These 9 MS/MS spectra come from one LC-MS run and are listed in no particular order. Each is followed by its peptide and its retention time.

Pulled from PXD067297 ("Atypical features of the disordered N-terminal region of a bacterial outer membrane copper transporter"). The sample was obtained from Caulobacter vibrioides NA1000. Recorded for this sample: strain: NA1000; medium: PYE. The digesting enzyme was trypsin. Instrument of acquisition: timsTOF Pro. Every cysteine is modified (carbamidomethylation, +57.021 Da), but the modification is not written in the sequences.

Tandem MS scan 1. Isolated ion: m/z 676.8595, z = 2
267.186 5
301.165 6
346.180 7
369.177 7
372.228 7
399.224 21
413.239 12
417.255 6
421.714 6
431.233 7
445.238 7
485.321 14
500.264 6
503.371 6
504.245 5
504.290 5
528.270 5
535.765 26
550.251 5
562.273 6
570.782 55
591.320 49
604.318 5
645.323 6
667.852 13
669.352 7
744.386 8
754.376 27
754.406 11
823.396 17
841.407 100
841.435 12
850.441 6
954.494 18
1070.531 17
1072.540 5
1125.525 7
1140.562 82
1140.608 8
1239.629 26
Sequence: LVADLSYSSNKR
Reliability: firm, 99%
Identified fragments:
841.407: y7
1140.562: y10
570.782: y10^2
591.320: y5
754.376: y6
1239.629: y11
399.224: b4
954.494: y8
823.396: y7-H2O
667.852: parent-H2O^2
744.386: b7-H2O
369.177: y6-NH3^2
417.255: y3
562.273: y10-NH3^2
504.290: y4
RT: 19.5 min

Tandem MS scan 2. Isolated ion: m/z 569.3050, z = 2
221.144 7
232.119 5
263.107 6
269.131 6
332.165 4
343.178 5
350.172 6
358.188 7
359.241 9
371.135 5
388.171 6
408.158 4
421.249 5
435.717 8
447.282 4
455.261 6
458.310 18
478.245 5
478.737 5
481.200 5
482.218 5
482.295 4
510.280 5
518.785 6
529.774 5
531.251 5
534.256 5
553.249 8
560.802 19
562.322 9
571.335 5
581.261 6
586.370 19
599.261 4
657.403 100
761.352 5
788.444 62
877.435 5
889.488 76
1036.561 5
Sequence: TFTMAQVIAR
Reliability: firm, 99%
Identified fragments:
657.403: y6
889.488: y8
788.444: y7
586.370: y5
458.310: y4
359.241: y3
518.785: y9^2
350.172: b3
1036.561: y9
RT: 34.7 min

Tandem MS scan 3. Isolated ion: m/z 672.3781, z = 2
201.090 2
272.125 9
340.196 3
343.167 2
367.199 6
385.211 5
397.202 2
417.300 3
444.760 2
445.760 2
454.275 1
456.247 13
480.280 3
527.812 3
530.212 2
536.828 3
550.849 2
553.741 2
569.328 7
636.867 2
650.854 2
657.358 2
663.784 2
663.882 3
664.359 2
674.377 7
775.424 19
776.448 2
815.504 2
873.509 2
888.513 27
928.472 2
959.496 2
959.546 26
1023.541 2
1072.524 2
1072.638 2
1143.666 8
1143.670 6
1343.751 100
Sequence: AEALAITEEIKR
Reliability: firm, 99%
Identified fragments:
1343.751: parent
888.513: y7
959.546: y8
775.424: y6
456.247: b5
272.125: b3
674.377: y5
569.328: b6
367.199: b4-H2O
1143.670: y10
385.211: b4
480.280: y8^2
527.812: y9-H2O^2
536.828: y9^2
928.472: b9
636.867: y11^2
201.090: b2
444.760: y7^2
657.358: y5-NH3
1023.541: b10-H2O
1072.638: y9
RT: 27.5 min

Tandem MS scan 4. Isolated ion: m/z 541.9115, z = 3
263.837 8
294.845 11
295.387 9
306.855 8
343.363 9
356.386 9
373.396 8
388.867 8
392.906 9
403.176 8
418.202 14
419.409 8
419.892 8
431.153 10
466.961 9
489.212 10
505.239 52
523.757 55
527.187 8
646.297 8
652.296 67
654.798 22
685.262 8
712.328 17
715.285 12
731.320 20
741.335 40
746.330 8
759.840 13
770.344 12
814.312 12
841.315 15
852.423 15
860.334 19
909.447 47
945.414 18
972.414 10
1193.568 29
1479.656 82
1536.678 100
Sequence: SGGNDFHGSLFSNER
Reliability: firm, 99%
Identified fragments:
1536.678: y14
1479.656: y13
652.296: y5
523.757: y9^2
505.239: y4
909.447: y8
1193.568: y10
654.798: y11^2
731.320: y13-H2O^2
852.423: y7
841.315: b9-H2O
418.202: y3
759.840: y14-H2O^2
715.285: b7
972.414: b10
431.153: b5
646.297: y11-NH3^2
RT: 23.9 min

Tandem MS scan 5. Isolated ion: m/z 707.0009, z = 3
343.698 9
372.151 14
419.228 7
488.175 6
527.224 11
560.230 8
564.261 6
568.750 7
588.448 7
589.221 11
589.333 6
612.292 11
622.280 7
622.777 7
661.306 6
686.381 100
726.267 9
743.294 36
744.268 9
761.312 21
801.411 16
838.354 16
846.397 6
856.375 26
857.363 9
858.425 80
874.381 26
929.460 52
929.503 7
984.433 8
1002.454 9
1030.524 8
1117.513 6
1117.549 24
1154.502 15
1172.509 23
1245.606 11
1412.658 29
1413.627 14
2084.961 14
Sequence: GGGNSDTATIQSTAGDPGLNSAK
Reliability: firm, 99%
Identified fragments:
686.381: y7
858.425: y9
929.460: y10
743.294: b9-H2O
856.375: b10-H2O
874.381: b10
1117.549: y12
1172.509: b13-H2O
761.312: b9
801.411: y8
1245.606: y13
589.221: b7
744.268: b9-NH3
1002.454: b11
857.363: b10-NH3
343.698: y7^2
984.433: b11-H2O
1030.524: y11
419.228: y4
846.397: a10
589.333: y6
488.175: b6
RT: 21.3 min

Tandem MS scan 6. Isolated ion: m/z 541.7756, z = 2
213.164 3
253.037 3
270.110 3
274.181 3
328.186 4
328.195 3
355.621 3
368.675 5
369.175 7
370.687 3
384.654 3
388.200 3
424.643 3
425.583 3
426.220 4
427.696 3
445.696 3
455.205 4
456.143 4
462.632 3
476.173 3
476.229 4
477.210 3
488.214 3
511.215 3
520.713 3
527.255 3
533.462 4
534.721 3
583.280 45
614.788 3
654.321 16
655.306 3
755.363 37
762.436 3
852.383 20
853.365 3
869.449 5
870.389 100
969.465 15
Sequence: IVDTASAYSR
Reliability: firm, 99%
Identified fragments:
870.389: y8
583.280: y5
755.363: y7
852.383: y8-H2O
654.321: y6
969.465: y9
476.229: y9-H2O^2
328.186: b3
213.164: b2
853.365: y8-NH3
RT: 15.2 min

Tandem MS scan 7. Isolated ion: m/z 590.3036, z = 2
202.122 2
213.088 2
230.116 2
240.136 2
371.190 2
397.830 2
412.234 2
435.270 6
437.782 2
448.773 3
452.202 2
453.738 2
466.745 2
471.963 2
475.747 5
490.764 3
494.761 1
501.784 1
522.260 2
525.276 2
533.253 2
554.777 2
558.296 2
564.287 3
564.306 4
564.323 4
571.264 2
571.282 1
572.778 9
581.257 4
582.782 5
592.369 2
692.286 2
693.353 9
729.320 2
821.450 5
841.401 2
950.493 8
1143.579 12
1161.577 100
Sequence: QTEKEEFLR
Reliability: firm, 99%
Identified fragments:
693.353: y5
950.493: y7
435.270: y3
821.450: y6
475.747: y7^2
564.306: y4
230.116: b2
466.745: y7-H2O^2
213.088: b2-NH3
202.122: a2
RT: 15.5 min

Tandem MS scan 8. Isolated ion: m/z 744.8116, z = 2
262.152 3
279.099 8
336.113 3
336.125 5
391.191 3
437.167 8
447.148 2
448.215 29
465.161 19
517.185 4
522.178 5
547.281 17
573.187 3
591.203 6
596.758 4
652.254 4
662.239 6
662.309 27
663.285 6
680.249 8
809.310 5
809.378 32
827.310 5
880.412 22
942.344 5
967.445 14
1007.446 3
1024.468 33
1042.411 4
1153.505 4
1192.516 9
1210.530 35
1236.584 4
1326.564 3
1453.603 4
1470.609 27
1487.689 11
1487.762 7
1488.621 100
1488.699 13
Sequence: YDGEGSAFDVGESR
Reliability: firm, 99%
Identified fragments:
1488.621: parent
1210.530: y12
1024.468: y10
809.378: y7
448.215: y4
662.309: y6
880.412: y8
465.161: b4
547.281: y5
967.445: y9
1192.516: y12-H2O
279.099: b2
680.249: b7
437.167: a4
662.239: b7-H2O
591.203: b6-H2O
663.285: y13^2
942.344: b9
809.310: b8-H2O
827.310: b8
522.178: b5
1153.505: y11
652.254: a7
596.758: y12-H2O^2
336.113: b3
391.191: y3
262.152: y2
1007.446: y10-NH3
447.148: b4-H2O
RT: 23.7 min

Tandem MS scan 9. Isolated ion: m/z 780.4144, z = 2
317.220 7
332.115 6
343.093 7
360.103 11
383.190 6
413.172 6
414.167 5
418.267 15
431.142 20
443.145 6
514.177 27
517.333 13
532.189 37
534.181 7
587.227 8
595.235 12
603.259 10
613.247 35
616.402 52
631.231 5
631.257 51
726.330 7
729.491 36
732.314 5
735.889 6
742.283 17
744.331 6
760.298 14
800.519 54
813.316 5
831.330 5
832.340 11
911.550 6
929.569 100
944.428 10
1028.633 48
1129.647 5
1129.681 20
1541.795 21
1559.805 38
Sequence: AEDDTVEAIVVTGIK
Reliability: firm, 99%
Identified fragments:
929.569: y9
800.519: y8
616.402: y6
631.257: b6
1028.633: y10
532.189: b5
729.491: y7
613.247: b6-H2O
514.177: b5-H2O
1129.681: y11
431.142: b4
742.283: b7-H2O
418.267: y4
760.298: b7
517.333: y5
360.103: EDD internal
603.259: a6
944.428: b9
317.220: y3
735.889: y14-H2O^2
911.550: y9-H2O
813.316: b8-H2O
831.330: b8
RT: 40.5 min